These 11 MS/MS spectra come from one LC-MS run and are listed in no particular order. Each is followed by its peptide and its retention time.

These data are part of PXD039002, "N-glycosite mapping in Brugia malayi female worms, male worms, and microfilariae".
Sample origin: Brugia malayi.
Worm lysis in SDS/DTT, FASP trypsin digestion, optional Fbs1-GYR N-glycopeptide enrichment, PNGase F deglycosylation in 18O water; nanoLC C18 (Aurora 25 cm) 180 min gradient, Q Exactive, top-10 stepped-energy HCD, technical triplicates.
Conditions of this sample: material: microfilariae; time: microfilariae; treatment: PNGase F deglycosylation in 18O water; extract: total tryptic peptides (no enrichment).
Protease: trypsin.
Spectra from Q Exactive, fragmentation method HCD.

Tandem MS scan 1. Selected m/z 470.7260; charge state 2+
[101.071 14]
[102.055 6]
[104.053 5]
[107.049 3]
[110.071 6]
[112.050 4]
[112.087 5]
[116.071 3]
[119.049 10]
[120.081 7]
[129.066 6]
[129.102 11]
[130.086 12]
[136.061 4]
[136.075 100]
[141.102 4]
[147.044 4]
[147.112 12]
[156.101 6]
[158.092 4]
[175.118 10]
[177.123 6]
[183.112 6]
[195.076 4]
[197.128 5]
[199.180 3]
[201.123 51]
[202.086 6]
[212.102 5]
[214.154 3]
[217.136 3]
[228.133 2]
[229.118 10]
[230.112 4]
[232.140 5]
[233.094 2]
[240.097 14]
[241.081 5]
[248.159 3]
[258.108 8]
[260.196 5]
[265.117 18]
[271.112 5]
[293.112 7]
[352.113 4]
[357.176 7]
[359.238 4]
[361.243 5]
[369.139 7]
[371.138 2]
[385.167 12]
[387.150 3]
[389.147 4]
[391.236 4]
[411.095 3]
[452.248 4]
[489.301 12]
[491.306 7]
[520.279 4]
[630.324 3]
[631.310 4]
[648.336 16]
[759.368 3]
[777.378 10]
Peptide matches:
#1 YEQEMLK (99%)
Fragment annotation: 101.071 = Imm-Q, 102.055 = Imm-E, 104.053 = Imm-M, 129.102 = y1-H2O, 130.086 = y1-NH3, 136.075 = Imm-Y, 147.112 = y1, 260.196 = y2, 265.117 = a2, 293.112 = b2, 369.139 = internal EQE-H2O, 371.138 = internal QEM-H2O, 387.150 = internal EQE, 389.147 = internal QEM, 391.236 = y3, 520.279 = y4, 630.324 = y5-H2O, 631.310 = y5-NH3, 648.336 = y5, 759.368 = y6-H2O, 777.378 = y6
Recorded at 31.7 min

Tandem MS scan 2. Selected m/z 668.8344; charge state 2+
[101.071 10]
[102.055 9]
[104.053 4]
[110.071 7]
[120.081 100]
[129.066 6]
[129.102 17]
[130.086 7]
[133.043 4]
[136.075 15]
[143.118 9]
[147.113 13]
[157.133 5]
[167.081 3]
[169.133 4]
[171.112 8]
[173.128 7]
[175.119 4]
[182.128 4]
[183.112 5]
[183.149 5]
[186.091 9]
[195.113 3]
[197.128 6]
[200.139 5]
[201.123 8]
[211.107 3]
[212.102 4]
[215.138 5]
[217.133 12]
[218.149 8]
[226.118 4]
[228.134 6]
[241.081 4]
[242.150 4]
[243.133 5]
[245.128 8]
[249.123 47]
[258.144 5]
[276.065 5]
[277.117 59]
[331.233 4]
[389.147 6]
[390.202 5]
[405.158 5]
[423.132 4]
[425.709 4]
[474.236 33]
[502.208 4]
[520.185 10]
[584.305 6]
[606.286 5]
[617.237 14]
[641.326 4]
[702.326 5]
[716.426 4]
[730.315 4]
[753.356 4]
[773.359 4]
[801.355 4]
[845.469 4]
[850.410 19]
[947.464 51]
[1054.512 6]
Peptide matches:
#1 FEIPPFC[+57.0215]DLAK (99%)
Fragment annotation: 102.055 = Imm-E, 120.081 = Imm-F, 129.102 = y1-H2O, 130.086 = y1-NH3, 133.043 = Imm-C(cam), 147.113 = y1, 195.113 = internal PP, 200.139 = y2-H2O, 201.123 = y2-NH3, 215.138 = internal EI-CO, 217.133 = internal PF-CO, 218.149 = y2, 243.133 = internal EI, 245.128 = internal PF, 249.123 = a2, 276.065 = internal C[+57.0215]D, 277.117 = b2, 331.233 = y3, 389.147 = internal C[+57.0215]DL, 390.202 = b3, 405.158 = internal PFC[+57.0215], 423.132 = internal FC[+57.0215]D, 425.709 = y7 2+, 474.236 = y8 2+, 502.208 = internal PPFC[+57.0215], 520.185 = internal PFC[+57.0215]D, 584.305 = b5, 606.286 = y5, 617.237 = internal PPFC[+57.0215]D, 753.356 = y6, 850.410 = y7, 947.464 = y8
Recorded at 97.8 min

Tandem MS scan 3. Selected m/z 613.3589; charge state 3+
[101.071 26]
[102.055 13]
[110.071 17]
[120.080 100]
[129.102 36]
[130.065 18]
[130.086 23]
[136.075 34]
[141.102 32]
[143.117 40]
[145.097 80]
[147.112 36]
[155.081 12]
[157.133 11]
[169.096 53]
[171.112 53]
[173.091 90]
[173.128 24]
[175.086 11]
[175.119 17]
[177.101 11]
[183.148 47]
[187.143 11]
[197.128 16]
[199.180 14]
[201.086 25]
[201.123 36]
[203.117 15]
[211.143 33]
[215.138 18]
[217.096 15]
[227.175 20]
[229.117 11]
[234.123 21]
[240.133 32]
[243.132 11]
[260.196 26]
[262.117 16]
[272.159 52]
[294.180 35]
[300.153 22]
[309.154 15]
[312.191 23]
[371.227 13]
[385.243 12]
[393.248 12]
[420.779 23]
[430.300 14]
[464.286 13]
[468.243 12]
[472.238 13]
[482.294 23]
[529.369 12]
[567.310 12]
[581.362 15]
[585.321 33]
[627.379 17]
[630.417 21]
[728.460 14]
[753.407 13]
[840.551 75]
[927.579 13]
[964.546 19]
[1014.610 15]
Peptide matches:
#1 TAVAELPAASSPLTVAVIK (99%)
Fragment annotation: 102.055 = Imm-E, 129.102 = y1-H2O, 130.086 = y1-NH3, 145.097 = a2, 147.112 = y1, 155.081 = b2-H2O, 173.091 = b2, 240.133 = internal PAA, 260.196 = y2, 272.159 = b3, 294.180 = internal PLT-H2O, 300.153 = internal VAE, 312.191 = internal PLT, 371.227 = internal TVAV, 385.243 = internal LTVA, 420.779 = y8 2+, 430.300 = y4, 472.238 = b5, 482.294 = internal PLTVA, 529.369 = y5, 567.310 = b6-H2O, 581.362 = internal PLTVAV, 585.321 = b6, 627.379 = y13 2+, 630.417 = y6, 753.407 = b8, 840.551 = y8, 927.579 = y9, 1014.610 = y10
Recorded at 93.2 min

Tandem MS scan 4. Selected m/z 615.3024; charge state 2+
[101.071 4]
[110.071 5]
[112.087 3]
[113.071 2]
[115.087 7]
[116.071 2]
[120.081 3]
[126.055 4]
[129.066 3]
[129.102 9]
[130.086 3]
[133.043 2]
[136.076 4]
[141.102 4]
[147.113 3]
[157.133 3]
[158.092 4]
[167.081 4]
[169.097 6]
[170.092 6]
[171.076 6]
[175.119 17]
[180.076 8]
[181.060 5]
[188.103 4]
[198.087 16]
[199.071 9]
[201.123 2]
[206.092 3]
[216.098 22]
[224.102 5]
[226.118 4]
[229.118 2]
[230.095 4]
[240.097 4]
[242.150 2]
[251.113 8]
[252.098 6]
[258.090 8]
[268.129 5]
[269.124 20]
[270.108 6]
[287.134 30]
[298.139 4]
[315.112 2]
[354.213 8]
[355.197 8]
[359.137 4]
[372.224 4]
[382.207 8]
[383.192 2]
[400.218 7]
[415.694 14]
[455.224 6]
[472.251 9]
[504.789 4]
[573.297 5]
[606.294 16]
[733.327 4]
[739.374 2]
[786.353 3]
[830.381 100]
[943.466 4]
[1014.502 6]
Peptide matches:
#1 QSAIPC[+57.0215]TPAER (99%)
Fragment annotation: 101.071 = a1, 112.087 = Imm-R-NH3, 133.043 = Imm-C(cam), 141.102 = internal PA-CO, 158.092 = y1-NH3, 169.097 = internal PA, 175.119 = y1, 188.103 = a2, 198.087 = b2-H2O, 199.071 = b2-NH3, 216.098 = b2, 230.095 = internal PC[+57.0215]-CO, 258.090 = internal PC[+57.0215], 269.124 = b3-H2O, 270.108 = b3-NH3, 287.134 = b3, 298.139 = internal PAE, 359.137 = internal PC[+57.0215]T, 372.224 = a4, 382.207 = b4-H2O, 383.192 = b4-NH3, 400.218 = b4, 415.694 = y7 2+, 455.224 = y4-NH3, 472.251 = y4, 573.297 = y5, 606.294 = p-H2O 2+, 733.327 = y6, 830.381 = y7, 943.466 = y8, 1014.502 = y9
Recorded at 34.7 min

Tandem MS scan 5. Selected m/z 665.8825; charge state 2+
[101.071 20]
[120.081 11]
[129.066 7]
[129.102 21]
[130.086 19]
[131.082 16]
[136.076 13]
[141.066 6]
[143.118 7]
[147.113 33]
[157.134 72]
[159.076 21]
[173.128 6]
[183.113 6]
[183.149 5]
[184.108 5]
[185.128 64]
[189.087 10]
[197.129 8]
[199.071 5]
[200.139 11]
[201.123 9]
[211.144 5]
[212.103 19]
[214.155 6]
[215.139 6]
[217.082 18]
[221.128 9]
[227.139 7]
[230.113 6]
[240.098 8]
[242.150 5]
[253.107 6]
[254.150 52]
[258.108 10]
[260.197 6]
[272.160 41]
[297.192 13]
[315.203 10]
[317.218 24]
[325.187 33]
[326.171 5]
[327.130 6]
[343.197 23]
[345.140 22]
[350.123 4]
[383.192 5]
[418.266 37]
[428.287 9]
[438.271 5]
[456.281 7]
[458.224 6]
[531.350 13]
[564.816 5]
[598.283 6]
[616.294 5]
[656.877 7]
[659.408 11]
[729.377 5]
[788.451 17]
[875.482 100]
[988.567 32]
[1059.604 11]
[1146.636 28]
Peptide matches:
#1 LASAISEQITGIK (99%)
Fragment annotation: 101.071 = Imm-Q, 129.102 = y1-H2O, 130.086 = y1-NH3, 131.082 = internal AS-CO, 141.066 = internal AS-H2O, 147.113 = y1, 157.134 = a2, 159.076 = internal AS, 173.128 = internal IS-CO, 183.113 = internal IS-H2O, 185.128 = b2, 189.087 = internal SE-CO, 197.129 = internal IT-H2O, 199.071 = internal SE-H2O, 201.123 = internal IS, 212.103 = internal ASA-H2O, 214.155 = internal QI-CO, 215.139 = internal IT, 217.082 = internal SE, 230.113 = internal ASA, 240.098 = internal EQ-H2O, 242.150 = internal QI, 254.150 = b3-H2O, 258.108 = internal EQ, 260.197 = y2, 272.160 = b3, 315.203 = a4, 317.218 = y3, 325.187 = b4-H2O, 327.130 = internal SEQ-H2O, 343.197 = b4, 345.140 = internal SEQ, 418.266 = y4, 428.287 = a5, 438.271 = b5-H2O, 456.281 = b5, 458.224 = internal ISEQ, 531.350 = y5, 564.816 = y11-H2O 2+, 656.877 = p-H2O 2+, 659.408 = y6, 788.451 = y7, 875.482 = y8, 988.567 = y9, 1059.604 = y10, 1146.636 = y11
Recorded at 65.0 min

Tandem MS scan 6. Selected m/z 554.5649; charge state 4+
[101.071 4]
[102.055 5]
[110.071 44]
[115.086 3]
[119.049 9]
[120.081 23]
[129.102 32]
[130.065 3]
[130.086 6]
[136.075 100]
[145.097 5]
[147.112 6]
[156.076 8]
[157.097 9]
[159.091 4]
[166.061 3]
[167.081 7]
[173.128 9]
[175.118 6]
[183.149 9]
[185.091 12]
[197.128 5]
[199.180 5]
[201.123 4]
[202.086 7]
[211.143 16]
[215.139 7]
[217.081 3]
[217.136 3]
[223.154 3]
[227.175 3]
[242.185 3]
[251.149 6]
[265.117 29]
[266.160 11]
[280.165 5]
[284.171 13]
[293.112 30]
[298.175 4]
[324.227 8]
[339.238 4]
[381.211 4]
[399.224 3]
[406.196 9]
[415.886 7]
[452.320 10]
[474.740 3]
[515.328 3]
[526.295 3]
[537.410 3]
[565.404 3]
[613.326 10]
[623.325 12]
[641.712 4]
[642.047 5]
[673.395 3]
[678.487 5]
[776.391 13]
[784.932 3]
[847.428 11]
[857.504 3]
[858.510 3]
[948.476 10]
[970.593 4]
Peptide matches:
#1 YEILKPLLPSITAYSEIHK (99%)
Fragment annotation: 102.055 = Imm-E, 110.071 = Imm-H, 129.102 = y1-H2O, 130.086 = y1-NH3, 136.075 = Imm-Y, 147.112 = y1, 157.097 = internal PS-CO, 167.081 = internal PS-H2O, 173.128 = internal SI-CO, 183.149 = internal PL-CO, 185.091 = internal PS, 197.128 = internal IT-H2O, 199.180 = internal IL-CO, 201.123 = internal SI, 211.143 = internal PL, 215.139 = internal IT, 217.081 = internal SE, 223.154 = internal IH-CO, 227.175 = internal IL, 242.185 = internal LK, 251.149 = internal IH, 265.117 = a2, 266.160 = y2-H2O, 280.165 = internal LPS-H2O, 284.171 = y2, 293.112 = b2, 298.175 = internal LPS, 324.227 = internal PLL, 339.238 = internal LKP, 399.224 = internal PSIT, 406.196 = b3, 415.886 = y11 3+, 452.320 = internal ILKP, 474.740 = y8 2+, 526.295 = y4, 613.326 = y5, 623.325 = y11 2+, 641.712 = y17 3+, 642.047 = y17 3+ 13C, 776.391 = y6, 784.932 = y14 2+, 847.428 = y7, 857.504 = b7, 858.510 = b7 13C, 948.476 = y8, 970.593 = b8
Recorded at 142.9 min

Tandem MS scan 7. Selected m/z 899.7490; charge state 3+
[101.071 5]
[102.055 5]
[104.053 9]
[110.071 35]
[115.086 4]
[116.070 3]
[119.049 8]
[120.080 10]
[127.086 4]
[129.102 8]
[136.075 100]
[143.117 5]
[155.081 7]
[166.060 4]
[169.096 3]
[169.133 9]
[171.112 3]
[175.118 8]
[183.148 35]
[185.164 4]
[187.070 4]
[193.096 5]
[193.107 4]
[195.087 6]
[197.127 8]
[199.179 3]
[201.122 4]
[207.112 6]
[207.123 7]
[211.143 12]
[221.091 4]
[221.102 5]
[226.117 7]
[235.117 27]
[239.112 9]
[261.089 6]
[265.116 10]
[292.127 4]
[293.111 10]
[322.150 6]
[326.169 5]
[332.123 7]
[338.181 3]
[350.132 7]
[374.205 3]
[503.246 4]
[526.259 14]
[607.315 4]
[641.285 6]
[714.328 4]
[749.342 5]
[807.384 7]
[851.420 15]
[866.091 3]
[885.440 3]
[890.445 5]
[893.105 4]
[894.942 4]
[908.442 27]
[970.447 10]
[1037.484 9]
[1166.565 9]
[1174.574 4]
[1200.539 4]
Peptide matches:
#1 KGETYLDYPVMEAYEGPIDSTYR (99%)
Fragment annotation: 102.055 = Imm-E, 104.053 = Imm-M, 127.086 = internal GP-CO, 136.075 = Imm-Y, 155.081 = internal GP, 169.096 = b2-NH3, 169.133 = internal PV-CO, 175.118 = y1, 183.148 = internal PI-CO, 187.070 = internal GE, 197.127 = internal PV, 211.143 = internal PI, 261.089 = internal ME, 265.116 = internal TY, 293.111 = internal YE, 326.169 = internal PID, 332.123 = internal MEA, 338.181 = y2, 350.132 = internal YEG, 526.259 = y4, 641.285 = y5, 749.342 = b13 2+, 807.384 = b7, 851.420 = y7, 908.442 = y8, 970.447 = b8, 1037.484 = y9, 1166.565 = b10, 1200.539 = y10
Recorded at 119.7 min

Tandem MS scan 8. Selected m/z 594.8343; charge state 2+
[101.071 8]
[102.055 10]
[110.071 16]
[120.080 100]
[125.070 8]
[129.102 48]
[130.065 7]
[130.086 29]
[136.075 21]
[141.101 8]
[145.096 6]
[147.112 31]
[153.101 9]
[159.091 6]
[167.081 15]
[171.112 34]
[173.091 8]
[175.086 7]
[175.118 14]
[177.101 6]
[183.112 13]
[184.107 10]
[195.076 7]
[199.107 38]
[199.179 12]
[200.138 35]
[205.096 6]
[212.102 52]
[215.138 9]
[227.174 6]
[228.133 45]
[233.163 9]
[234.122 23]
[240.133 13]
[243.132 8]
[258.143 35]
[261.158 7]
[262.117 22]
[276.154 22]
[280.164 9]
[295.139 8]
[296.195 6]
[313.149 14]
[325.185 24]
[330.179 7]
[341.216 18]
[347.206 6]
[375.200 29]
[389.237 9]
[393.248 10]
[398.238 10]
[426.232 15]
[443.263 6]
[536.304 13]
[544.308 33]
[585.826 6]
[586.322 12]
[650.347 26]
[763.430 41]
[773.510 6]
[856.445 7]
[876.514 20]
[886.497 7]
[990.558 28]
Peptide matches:
#1 TPNLINFIEK (99%)
Fragment annotation: 102.055 = Imm-E, 120.080 = Imm-F, 129.102 = y1-H2O, 130.086 = y1-NH3, 147.112 = y1, 171.112 = a2, 184.107 = internal PN-CO, 199.107 = b2, 199.179 = internal LI-CO, 200.138 = internal NL-CO, 212.102 = internal PN, 215.138 = internal IE-CO, 227.174 = internal LI, 228.133 = internal NL, 233.163 = internal FI-CO, 234.122 = internal NF-CO, 243.132 = internal IE, 258.143 = y2-H2O, 261.158 = internal FI, 262.117 = internal NF, 276.154 = y2, 295.139 = b3-H2O, 313.149 = b3, 325.185 = internal PNL, 341.216 = internal NLI, 375.200 = internal INF, 389.237 = y3, 398.238 = a4, 426.232 = b4, 536.304 = y4, 544.308 = y9 2+, 585.826 = p-H2O 2+, 586.322 = p-NH3 2+, 650.347 = y5, 763.430 = y6, 876.514 = y7, 990.558 = y8
Recorded at 85.8 min

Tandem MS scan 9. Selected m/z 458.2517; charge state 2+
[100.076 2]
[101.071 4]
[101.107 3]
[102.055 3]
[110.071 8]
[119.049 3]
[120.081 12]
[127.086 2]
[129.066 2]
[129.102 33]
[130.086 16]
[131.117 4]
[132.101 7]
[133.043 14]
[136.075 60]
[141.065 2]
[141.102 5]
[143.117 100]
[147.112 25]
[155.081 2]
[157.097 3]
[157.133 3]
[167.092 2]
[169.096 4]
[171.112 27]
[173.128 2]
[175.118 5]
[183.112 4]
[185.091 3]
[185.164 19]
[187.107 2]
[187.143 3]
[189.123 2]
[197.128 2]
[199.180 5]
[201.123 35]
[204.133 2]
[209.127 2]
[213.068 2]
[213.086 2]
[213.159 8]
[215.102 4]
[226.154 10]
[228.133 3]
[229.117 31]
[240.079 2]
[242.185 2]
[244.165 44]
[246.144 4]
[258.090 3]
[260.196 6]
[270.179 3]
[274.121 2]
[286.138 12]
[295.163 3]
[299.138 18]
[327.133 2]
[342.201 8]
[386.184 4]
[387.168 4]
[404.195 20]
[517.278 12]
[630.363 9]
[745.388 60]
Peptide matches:
#1 AVDLLC[+57.0215]PK (99%)
Fragment annotation: 101.107 = Imm-K, 129.102 = y1-H2O, 130.086 = y1-NH3, 133.043 = Imm-C(cam), 143.117 = a2, 147.112 = y1, 171.112 = b2, 187.107 = internal VD-CO, 201.123 = internal DL-CO, 215.102 = internal VD, 226.154 = y2-H2O, 229.117 = internal DL, 244.165 = y2, 258.090 = internal C[+57.0215]P, 274.121 = internal LC[+57.0215], 286.138 = b3, 342.201 = internal DLL, 386.184 = y3-H2O, 387.168 = y3-NH3, 404.195 = y3, 517.278 = y4, 630.363 = y5, 745.388 = y6
Recorded at 46.7 min

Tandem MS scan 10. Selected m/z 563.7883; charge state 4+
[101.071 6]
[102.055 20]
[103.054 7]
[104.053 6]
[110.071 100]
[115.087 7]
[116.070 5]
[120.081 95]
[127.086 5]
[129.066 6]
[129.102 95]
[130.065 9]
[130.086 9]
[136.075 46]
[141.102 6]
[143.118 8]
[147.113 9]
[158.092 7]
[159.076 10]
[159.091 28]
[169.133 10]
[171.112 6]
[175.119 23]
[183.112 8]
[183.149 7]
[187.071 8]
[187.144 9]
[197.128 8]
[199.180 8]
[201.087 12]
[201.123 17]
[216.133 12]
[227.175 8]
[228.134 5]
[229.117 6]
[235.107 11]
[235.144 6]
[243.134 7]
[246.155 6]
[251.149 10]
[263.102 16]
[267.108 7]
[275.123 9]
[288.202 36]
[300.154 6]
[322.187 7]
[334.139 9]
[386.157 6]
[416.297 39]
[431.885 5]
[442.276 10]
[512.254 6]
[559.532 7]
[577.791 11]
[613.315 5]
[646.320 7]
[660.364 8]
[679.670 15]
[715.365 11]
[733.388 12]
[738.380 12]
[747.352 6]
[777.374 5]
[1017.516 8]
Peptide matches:
#1 SKFDAEVALHHEEVEDLRK (99%)
Fragment annotation: 102.055 = Imm-E, 110.071 = Imm-H, 120.081 = Imm-F, 129.102 = y1-H2O, 130.086 = y1-NH3, 147.113 = y1, 216.133 = b2, 300.154 = internal AEV, 322.187 = internal ALH, 334.139 = internal FDA, 416.297 = y3, 559.532 = p-NH3 4+, 577.791 = y9 2+, 646.320 = y10 2+, 660.364 = y5, 679.670 = y17 3+, 738.380 = y12 2+, 747.352 = b13 2+, 777.374 = b7, 1017.516 = y8
Recorded at 128.7 min

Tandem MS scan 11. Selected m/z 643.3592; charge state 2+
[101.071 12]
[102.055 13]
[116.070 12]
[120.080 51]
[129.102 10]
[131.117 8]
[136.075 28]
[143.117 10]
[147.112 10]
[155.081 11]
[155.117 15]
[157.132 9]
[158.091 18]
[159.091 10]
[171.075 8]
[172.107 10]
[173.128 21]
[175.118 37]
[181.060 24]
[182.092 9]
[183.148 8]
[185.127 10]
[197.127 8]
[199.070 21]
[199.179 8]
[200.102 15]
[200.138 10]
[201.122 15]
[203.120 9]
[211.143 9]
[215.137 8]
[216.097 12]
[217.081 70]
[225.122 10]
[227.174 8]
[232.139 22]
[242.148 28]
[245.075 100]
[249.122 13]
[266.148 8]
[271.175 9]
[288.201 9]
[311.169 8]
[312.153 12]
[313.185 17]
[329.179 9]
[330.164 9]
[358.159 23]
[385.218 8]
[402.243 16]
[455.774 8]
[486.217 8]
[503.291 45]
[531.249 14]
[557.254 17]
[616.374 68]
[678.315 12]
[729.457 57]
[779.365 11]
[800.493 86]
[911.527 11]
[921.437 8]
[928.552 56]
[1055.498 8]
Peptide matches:
#1 DEIQAILTNLR (99%)
Fragment annotation: 101.071 = Imm-Q, 102.055 = Imm-E, 157.132 = internal AI-CO, 158.091 = y1-NH3, 172.107 = internal QA-CO, 175.118 = y1, 185.127 = internal AI, 197.127 = internal LT-H2O, 199.179 = internal IL-CO, 200.102 = internal QA, 215.137 = internal LT, 216.097 = internal TN, 217.081 = a2, 227.174 = internal IL, 242.148 = internal IQ, 245.075 = b2, 271.175 = y2-NH3, 288.201 = y2, 311.169 = internal LTN-H2O, 313.185 = internal IQA, 329.179 = internal LTN, 330.164 = a3, 358.159 = b3, 385.218 = y3-NH3, 402.243 = y3, 455.774 = y8-H2O 2+, 486.217 = b4, 503.291 = y4, 557.254 = b5, 616.374 = y5, 729.457 = y6, 800.493 = y7, 911.527 = y8-NH3, 928.552 = y8
Recorded at 103.9 min